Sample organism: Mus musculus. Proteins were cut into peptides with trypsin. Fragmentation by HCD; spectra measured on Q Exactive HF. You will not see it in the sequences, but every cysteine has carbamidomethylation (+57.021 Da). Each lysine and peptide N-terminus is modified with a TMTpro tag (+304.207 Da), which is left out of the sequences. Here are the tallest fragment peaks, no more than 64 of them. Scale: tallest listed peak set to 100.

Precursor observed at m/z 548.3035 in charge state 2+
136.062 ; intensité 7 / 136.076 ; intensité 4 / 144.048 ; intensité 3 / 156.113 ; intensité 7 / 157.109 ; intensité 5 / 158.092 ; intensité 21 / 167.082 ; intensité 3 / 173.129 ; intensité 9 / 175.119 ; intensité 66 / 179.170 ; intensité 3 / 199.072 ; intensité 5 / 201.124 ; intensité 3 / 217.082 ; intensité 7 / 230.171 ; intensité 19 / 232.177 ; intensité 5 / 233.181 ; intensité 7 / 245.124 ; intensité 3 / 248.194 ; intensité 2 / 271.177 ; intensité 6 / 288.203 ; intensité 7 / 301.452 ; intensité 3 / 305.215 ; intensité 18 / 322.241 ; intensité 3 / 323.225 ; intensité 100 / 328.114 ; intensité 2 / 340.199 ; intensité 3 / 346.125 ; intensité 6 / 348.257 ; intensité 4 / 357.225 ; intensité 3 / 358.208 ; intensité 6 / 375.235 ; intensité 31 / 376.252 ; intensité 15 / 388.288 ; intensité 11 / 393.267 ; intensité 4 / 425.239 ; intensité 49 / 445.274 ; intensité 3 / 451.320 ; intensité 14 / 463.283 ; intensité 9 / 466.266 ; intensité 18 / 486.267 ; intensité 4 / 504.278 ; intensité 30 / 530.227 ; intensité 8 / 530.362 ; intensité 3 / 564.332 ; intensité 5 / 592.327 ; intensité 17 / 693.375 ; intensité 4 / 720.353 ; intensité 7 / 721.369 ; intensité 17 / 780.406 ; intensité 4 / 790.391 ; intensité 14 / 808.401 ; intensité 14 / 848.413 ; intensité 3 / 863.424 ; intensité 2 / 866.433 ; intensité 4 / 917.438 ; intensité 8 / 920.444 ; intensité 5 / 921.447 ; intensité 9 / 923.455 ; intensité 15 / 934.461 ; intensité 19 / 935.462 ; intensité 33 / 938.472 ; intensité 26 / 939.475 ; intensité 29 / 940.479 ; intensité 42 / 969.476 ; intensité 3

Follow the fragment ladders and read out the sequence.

The precursor ion at m/z 548.3035 carries charge 2+, so its neutral mass is 1094.592 Da.

y series, reading in from the C-terminus, initial value water plus a proton (19.018):
y1 175.119: +156.101 = R
y2 288.203: +113.084 = L/I
y3 375.235: +87.032 = S
y4 504.278: +129.043 = E
y6 720.353: +216.075 = perhaps D + T, or E + S (order unknown)
Last y -> MH+ (whole peptide): 375.25 = A with the terminal +304.21

Take a proton (1.007) as the start and read the b series from the N-terminus:
b1 376.252: +375.245 = A with the terminal +304.21
b2 463.283: +87.031 = S
b3 592.327: +129.044 = E
b4 721.369: +129.042 = E
b5 808.401: +87.032 = S
Delta mass, final b ion to full peptide (MH+ minus water): 269.19 = perhaps L/I + R (order unknown)

The peptide matched here is ASEESLR; its mass is calculated as 1094.589 Da. Telling L from I takes more than these masses.

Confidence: 99%
Interpreted peaks:
157.109 y1-H2O
158.092 y1-NH3
175.119 y1
271.177 y2-NH3
288.203 y2
305.215 intact tag
328.114 SEE-H2O internal
346.125 SEE internal
348.257 a1
357.225 y3-H2O
358.208 y3-NH3
375.235 y3
376.252 b1
445.274 b2-H2O
463.283 b2
486.267 y4-H2O
504.278 y4
564.332 a3
592.327 b3
693.375 a4
720.353 y6
721.369 b4
780.406 a5
790.391 b5-H2O
808.401 b5